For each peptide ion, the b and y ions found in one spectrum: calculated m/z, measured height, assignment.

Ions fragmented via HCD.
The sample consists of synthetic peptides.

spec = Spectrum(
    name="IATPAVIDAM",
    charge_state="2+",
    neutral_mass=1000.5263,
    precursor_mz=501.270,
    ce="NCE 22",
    peak_list=[(150.058,100,"y_1+"),(185.128,13,"b_2+"),(221.095,48,"y_2+"),(286.176,19,"b_3+"),(336.122,19,"y_3+"),(449.206,52,"y_4+"),(454.266,6,"b_5+"),(553.334,71,"b_6+"),(666.419,19,"b_7+"),(716.365,19,"y_7+"),(781.445,32,"b_8+"),(817.412,6,"y_8+"),(852.483,26,"b_9+")]
)

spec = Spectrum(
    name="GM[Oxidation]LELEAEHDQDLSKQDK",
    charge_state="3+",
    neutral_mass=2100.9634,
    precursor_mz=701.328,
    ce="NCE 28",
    peak_list=[(147.113,3,"y_1+"),(205.064,42,"b_2+"),(262.140,4,"y_2+"),(318.148,13,"b_3+"),(390.198,5,"y_3+"),(447.191,8,"b_4+"),(481.251,2,"y_8++"),(518.293,2,"y_4+"),(538.765,1,"y_9++"),(560.275,2,"b_5+"),(605.325,5,"y_5+"),(607.294,10,"y_10++"),(671.815,6,"y_11++"),(689.317,2,"b_6+"),(707.334,19,"y_12++"),(718.409,6,"y_6+"),(771.855,30,"y_13++"),(828.397,62,"y_14++"),(833.436,3,"y_7+"),(892.919,60,"y_15++"),(949.461,100,"y_16++"),(961.495,5,"y_8+"),(1076.522,5,"y_9+"),(1213.581,5,"y_10+"),(1342.623,2,"y_11+")]
)

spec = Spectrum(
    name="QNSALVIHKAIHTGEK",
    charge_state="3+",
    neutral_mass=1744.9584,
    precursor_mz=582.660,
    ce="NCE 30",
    peak_list=[(147.113,18,"y_1+"),(243.109,11,"b_2+"),(286.145,3,"y_5++"),(333.177,11,"y_3+"),(401.178,2,"b_4+"),(434.225,21,"y_4+"),(442.253,15,"y_8++"),(510.783,68,"y_9++"),(567.325,74,"y_10++"),(616.859,100,"y_11++"),(673.401,80,"y_12++"),(684.367,12,"y_6+"),(708.920,50,"y_13++"),(752.436,91,"y_14++"),(755.405,54,"y_7+"),(800.434,4,"b_15++"),(809.457,29,"y_15++"),(883.500,48,"y_8+"),(1020.559,25,"y_9+"),(1133.643,10,"y_10+")]
)

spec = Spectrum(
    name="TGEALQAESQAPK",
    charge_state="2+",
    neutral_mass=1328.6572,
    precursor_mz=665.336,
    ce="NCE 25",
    peak_list=[(147.113,2,"y_1+"),(159.076,12,"b_2+"),(244.166,31,"y_2+"),(288.119,30,"b_3+"),(315.203,16,"y_3+"),(359.156,42,"b_4+"),(429.719,3,"y_8++"),(443.261,4,"y_4+"),(472.240,32,"b_5+"),(486.261,5,"y_9++"),(521.780,2,"y_10++"),(530.293,20,"y_5+"),(586.301,8,"y_11++"),(600.299,18,"b_6+"),(614.812,3,"y_12++"),(659.336,31,"y_6+"),(671.336,12,"b_7+"),(730.373,77,"y_7+"),(800.378,7,"b_8+"),(858.432,100,"y_8+"),(887.411,2,"b_9+"),(971.516,48,"y_9+"),(1015.469,6,"b_10+"),(1042.553,32,"y_10+"),(1086.506,18,"b_11+"),(1171.595,4,"y_11+")]
)

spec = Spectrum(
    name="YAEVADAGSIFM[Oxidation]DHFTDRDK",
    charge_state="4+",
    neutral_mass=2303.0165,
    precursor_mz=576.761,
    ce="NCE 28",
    peak_list=[(147.113,3,"y_1+"),(235.108,20,"b_2+"),(364.150,18,"b_3+"),(418.241,4,"y_3+"),(443.196,4,"y_10+++"),(459.725,6,"y_7++"),(463.219,14,"b_4+"),(480.891,8,"y_11+++"),(509.901,3,"y_12+++"),(517.239,4,"y_8++"),(528.909,3,"y_13+++"),(534.256,7,"b_5+"),(590.756,13,"y_9++"),(634.315,5,"y_5+"),(649.283,32,"b_6+"),(664.290,100,"y_10++"),(720.320,4,"b_7+"),(720.832,34,"y_11++"),(764.348,31,"y_12++"),(777.341,5,"b_8+"),(781.384,5,"y_6+"),(792.859,46,"y_13++"),(828.378,13,"y_14++"),(864.373,4,"b_9+"),(885.891,9,"y_15++"),(886.385,11,"b_16++"),(918.443,8,"y_7+"),(921.410,8,"y_16++"),(1033.470,2,"y_8+")]
)

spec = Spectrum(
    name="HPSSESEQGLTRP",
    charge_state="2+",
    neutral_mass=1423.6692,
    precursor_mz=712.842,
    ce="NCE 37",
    peak_list=[(116.071,4,"y_1+"),(235.119,100,"b_2+"),(272.172,2,"y_2+"),(373.219,2,"y_3+"),(486.303,1,"y_4+"),(543.325,6,"y_5+"),(644.312,6,"y_12++"),(655.310,3,"b_12++"),(671.383,11,"y_6+"),(800.426,4,"y_7+"),(887.458,15,"y_8+"),(1016.501,6,"y_9+"),(1103.533,24,"y_10+"),(1190.565,39,"y_11+"),(1287.618,30,"y_12+")]
)

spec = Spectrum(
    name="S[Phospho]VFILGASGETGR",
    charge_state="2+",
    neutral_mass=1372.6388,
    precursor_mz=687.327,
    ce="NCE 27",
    peak_list=[(175.119,2,"y_1+"),(232.140,1,"y_2+"),(267.074,7,"b_2+"),(333.188,3,"y_3+"),(414.142,38,"b_3+"),(424.217,2,"y_9++"),(462.231,2,"y_4+"),(480.759,2,"y_10++"),(519.252,12,"y_5+"),(527.227,18,"b_4+"),(554.293,4,"y_11++"),(606.284,19,"y_6+"),(640.311,2,"b_5+"),(677.321,14,"y_7+"),(734.343,100,"y_8+"),(847.427,88,"y_9+"),(960.511,31,"y_10+"),(1107.579,7,"y_11+")]
)

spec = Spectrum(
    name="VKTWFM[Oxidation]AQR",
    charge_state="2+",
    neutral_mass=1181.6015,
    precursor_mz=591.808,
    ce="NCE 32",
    peak_list=[(175.119,23,"y_1+"),(228.171,51,"b_2+"),(303.178,4,"y_2+"),(329.218,18,"b_3+"),(374.215,10,"y_3+"),(521.250,12,"y_4+"),(542.274,37,"y_8++"),(668.318,44,"y_5+"),(854.398,52,"y_6+"),(955.445,100,"y_7+")]
)

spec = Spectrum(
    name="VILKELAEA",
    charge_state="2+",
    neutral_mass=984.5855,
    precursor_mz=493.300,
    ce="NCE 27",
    peak_list=[(213.160,47,"b_2+"),(219.098,8,"y_2+"),(290.135,4,"y_3+"),(326.244,4,"b_3+"),(384.255,4,"b_7++"),(443.766,2,"y_8++"),(448.776,7,"b_8++"),(454.339,1,"b_4+"),(532.261,2,"y_5+"),(583.381,4,"b_5+"),(660.356,13,"y_6+"),(696.465,13,"b_6+"),(767.503,41,"b_7+"),(773.440,100,"y_7+"),(886.524,10,"y_8+"),(896.545,18,"b_8+")]
)

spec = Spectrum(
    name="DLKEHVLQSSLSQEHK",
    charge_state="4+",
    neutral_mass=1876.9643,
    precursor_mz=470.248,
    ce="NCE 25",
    peak_list=[(142.589,4,"y_2++"),(147.113,17,"y_1+"),(207.111,1,"y_3++"),(229.118,17,"b_2+"),(271.140,4,"y_4++"),(284.172,13,"y_2+"),(312.161,27,"b_5++"),(314.656,41,"y_5++"),(321.847,3,"b_8+++"),(361.695,33,"b_6++"),(371.198,20,"y_6++"),(379.868,3,"b_10+++"),(386.203,5,"y_10+++"),(413.214,16,"y_3+"),(414.714,4,"y_7++"),(418.237,15,"b_7++"),(419.226,11,"y_11+++"),(446.574,11,"b_12+++"),(458.230,17,"y_8++"),(464.913,12,"y_12+++"),(482.267,23,"b_8++"),(486.256,1,"b_4+"),(507.927,8,"y_13+++"),(522.259,36,"y_9++"),(525.783,23,"b_9++"),(541.273,28,"y_4+"),(550.625,68,"y_14+++"),(569.299,57,"b_10++"),(577.960,8,"b_15+++"),(578.801,63,"y_10++"),(588.320,7,"y_15+++"),(623.315,41,"b_5+"),(625.841,11,"b_11++"),(628.305,100,"y_5+"),(669.357,5,"b_12++"),(722.383,9,"b_6+"),(741.389,27,"y_6+"),(797.907,1,"b_14++"),(828.421,4,"y_7+"),(835.467,3,"b_7+"),(915.453,9,"y_8+")]
)